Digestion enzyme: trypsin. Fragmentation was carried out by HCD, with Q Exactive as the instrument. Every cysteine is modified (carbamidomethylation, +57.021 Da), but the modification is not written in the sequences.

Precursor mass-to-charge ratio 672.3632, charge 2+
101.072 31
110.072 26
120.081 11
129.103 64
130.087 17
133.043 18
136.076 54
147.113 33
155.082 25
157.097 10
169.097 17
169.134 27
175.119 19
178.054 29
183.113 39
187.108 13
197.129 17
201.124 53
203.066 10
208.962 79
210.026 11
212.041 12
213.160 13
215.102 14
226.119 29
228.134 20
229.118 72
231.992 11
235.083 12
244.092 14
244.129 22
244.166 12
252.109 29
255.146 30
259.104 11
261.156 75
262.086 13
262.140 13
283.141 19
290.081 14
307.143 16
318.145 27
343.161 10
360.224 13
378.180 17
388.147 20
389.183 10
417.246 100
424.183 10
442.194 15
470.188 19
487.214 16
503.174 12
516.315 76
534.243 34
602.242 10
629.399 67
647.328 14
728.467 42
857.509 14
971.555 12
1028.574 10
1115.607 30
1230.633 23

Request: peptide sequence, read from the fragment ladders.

From precursor m/z 672.3632 and charge 2+, the neutral mass comes to 1342.712 Da.

The y series is read from the C-terminus and starts from water plus a proton (19.018):
y1 147.113: +128.095 = K
y2 261.156: +114.043 = N
y3 360.224: +99.068 = V
y4 417.246: +57.022 = G
y5 516.315: +99.069 = V
y6 629.399: +113.084 = L/I
y7 728.467: +99.068 = V
y8 857.509: +129.042 = E
y9 971.555: +114.046 = N
y10 1028.574: +57.019 = G
y11 1115.607: +87.033 = S
y12 1230.633: +115.026 = D
Step from the last y ion to MH+: 113.09 = L/I

We read the b series from the N-terminus, starting from a proton (1.007):
b2 229.118: +228.111 = perhaps D + L/I, or E + V, or M + P (order unknown)
b? 487.214: +258.096 = maybe E + E

The matching peptide is IDSGNEVIVGVNK; 1342.709 Da is its calculated mass. Caveat: nothing in these steps tells L from I.

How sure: 99%
Fragment matches: 129.10 -> y1-18, 130.09 -> y1-17, 147.11 -> y1, 157.10 -> internal VG, 201.12 -> a2, 203.07 -> internal DS, 213.16 -> internal VI, 229.12 -> b2, 244.09 -> internal NE, 244.13 -> y2-17, 259.10 -> internal SGN, 261.16 -> y2, 343.16 -> internal NEV, 360.22 -> y3, 388.15 -> internal SGNE, 417.25 -> y4, 470.19 -> b5-17, 487.21 -> b5, 516.32 -> y5, 629.40 -> y6, 728.47 -> y7, 857.51 -> y8, 971.56 -> y9, 1028.57 -> y10, 1115.61 -> y11, 1230.63 -> y12